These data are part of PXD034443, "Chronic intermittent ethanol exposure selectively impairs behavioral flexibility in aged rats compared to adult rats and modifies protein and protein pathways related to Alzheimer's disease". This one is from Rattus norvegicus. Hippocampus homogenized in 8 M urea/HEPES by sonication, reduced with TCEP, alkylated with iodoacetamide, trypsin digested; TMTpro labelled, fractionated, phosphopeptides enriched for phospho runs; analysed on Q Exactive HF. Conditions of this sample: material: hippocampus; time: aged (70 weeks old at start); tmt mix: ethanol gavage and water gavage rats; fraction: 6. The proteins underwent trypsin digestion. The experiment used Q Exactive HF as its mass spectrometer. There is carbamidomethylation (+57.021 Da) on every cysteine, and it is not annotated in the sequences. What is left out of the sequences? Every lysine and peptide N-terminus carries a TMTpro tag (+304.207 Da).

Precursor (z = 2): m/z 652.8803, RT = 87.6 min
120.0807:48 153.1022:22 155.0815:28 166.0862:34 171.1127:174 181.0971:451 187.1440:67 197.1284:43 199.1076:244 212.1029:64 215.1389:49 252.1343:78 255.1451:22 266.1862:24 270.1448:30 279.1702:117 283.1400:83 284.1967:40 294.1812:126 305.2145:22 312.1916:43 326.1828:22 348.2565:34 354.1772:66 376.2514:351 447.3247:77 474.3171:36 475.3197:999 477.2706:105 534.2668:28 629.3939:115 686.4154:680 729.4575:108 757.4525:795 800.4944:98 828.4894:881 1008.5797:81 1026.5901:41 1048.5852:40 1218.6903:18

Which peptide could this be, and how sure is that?
AVPGGAAPTIF - 99%

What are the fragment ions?
- b2, 475.3197
- b7, 828.4894
- b6, 757.4525
- b5, 686.4154
- int(PT-H2O), 181.0971
- b1, 376.2514
- int(PT), 199.1076
- int(PT-CO), 171.1127
- int(PTI-H2O), 294.1812
- y2, 279.1702
- b4, 629.3939
- a6, 729.4575
- y4, 477.2706
- a7, 800.4944
- int(PGGA), 283.1400
- b9-H2O, 1008.5797
- int(APT-H2O), 252.1343
- a2, 447.3247
- int(TI-CO), 187.1440
- int(PGGAA), 354.1772
- int(PGG), 212.1029
- int(TI), 215.1389
- imm(F), 120.0807
- int(PTI), 312.1916
- int(VP), 197.1284
- b9, 1026.5901
- a1, 348.2565
- y1, 166.0862
- int(APT), 270.1448
- int(PG), 155.0815
- cleaved tag, 305.2145